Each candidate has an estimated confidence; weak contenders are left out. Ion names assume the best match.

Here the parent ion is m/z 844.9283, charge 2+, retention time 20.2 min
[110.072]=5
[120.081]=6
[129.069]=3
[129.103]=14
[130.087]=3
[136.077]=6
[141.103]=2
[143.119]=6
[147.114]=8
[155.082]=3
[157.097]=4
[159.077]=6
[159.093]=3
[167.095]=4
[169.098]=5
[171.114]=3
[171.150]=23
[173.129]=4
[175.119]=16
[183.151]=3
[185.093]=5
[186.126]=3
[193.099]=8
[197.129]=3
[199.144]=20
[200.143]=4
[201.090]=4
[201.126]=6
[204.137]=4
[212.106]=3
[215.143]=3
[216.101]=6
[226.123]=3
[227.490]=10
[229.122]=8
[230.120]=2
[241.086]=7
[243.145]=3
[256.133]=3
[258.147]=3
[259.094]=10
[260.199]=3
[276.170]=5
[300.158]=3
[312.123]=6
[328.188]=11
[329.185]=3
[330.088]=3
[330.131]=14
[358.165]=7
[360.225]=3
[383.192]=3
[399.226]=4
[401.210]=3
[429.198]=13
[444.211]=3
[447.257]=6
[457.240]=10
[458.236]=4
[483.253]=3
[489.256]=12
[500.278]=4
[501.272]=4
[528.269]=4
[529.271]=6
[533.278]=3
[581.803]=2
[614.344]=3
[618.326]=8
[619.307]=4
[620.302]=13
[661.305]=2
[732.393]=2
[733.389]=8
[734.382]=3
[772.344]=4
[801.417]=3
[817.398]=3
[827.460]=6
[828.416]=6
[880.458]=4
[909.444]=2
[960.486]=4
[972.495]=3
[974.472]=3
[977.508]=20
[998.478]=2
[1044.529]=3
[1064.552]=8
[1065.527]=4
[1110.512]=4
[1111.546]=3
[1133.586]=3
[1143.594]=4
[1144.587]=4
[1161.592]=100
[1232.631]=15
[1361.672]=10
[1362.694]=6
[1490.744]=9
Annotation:
  175.119 y1
  276.170 y2
  533.278 y4
  620.302 y5
  733.389 y6
  880.458 y7
  977.508 y8
  489.256 y8++
  1064.552 y9
  1161.592 y10
  1232.631 y11
  1361.672 y12
  199.144 b2
  328.188 b3
  528.269 b5
  960.486 y8-NH3
  1143.594 y10-H2O
  171.150 a2
  141.103 int. AP-CO
  157.097 int. PS-CO
  169.098 int. AP
  173.129 int. IS-CO
  185.093 int. PS
  201.126 int. IS
  259.094 int. EE
  329.185 int. ISQ
  330.131 int. EEA
  429.198 int. VEEA
  120.081 imm(F)
ID: VVEEAPSPFISQETR [0.99]
Modified residues: none; Formula: C74H117N19O26; Calculated monoisotopic mass: 1687.8417 Da; Mass error: +0.2 ppm; Neutral mass: 1687.842 Da; Residues whose order the peaks leave open: Q12-E13

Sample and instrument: Peptides were generated by digestion with trypsin. Peptides were fragmented with HCD and the spectra were recorded on Q Exactive HF.